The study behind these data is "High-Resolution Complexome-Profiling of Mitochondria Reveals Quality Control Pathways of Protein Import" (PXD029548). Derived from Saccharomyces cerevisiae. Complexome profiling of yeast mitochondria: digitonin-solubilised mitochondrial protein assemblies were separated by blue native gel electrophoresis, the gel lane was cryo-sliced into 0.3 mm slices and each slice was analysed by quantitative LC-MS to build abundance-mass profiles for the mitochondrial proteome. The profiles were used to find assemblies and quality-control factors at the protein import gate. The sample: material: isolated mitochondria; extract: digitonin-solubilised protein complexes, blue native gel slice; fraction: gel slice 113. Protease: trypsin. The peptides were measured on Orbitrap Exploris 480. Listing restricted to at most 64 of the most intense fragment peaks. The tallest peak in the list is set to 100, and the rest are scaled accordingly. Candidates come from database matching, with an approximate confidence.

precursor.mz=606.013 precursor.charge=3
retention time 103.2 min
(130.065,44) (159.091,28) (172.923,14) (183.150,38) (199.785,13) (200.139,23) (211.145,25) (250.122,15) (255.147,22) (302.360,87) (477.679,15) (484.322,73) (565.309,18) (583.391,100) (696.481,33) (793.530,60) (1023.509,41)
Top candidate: NLSHLASWNPLVVLPR
Match probability: 0.90
Alternative assignments: -
Mods: none; Monoisotopic mass: 1815.0155 Da; Intensity explained: 71%; Cleavages seen: 5 of 15; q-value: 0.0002; Species: Saccharomyces cerevisiae; Measured neutral mass: 1815.017 Da
Peak labels:
immonium W 159.091
internal-PL-CO 183.150
a2 200.139
internal-PL 211.145
y2-NH3 255.147
y4 484.322
b5 565.309
y5 583.391
y6 696.481
y7 793.530
b9 1023.509